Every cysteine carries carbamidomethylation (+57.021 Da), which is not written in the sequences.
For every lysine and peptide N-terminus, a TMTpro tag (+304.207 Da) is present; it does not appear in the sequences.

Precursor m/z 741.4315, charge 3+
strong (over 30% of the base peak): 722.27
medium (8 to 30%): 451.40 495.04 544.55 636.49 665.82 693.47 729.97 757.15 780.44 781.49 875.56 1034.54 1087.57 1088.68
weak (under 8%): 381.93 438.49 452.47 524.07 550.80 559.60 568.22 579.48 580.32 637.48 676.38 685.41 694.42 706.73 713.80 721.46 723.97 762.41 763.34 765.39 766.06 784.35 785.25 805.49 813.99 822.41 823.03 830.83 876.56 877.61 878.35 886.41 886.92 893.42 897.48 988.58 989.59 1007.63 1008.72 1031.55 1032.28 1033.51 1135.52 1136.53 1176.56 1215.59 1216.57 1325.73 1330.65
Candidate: NTQNILVQNLSGGQK
Assignment confidence: 0.99
Also possible: none
Formula: C83[13C]14H166N24[15N]4O30; Explained intensity: 64%; Bonds covered: 10 of 14; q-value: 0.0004; Organism: Mus musculus; Observed mass: 2221.273 Da
Fragment assignments:
* 722.27 = b10++
* 780.44 = y5
* 451.40 = y1
* 693.47 = y4
* 495.04 = b6++
* 1087.57 = b7
* 636.49 = y3
* 544.55 = b7++
* 1088.68 = b7 M+1
* 781.49 = y5 M+1
* 875.56 = b5
* 988.58 = b6
* 694.42 = y4 M+1
* 765.39 = b11++
* 579.48 = y2
* 452.47 = y1 M+1
* 762.41 = b4
* 822.41 = b13++
* 637.48 = y3 M+1
* 1007.63 = y7
* 1008.72 = y7 M+1
* 580.32 = y2 M+1

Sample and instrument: The sample was sourced from Mus musculus. Experimental condition: material: retina; mixed conditions: nine mouse strains at 4, 12 and 18 months, both sexes, plus pooled carrier channel. The protease used was trypsin. Fragmentation: CID; instrument: Orbitrap Eclipse. Fragment masses are of low resolution, good to about 0.5 m/z.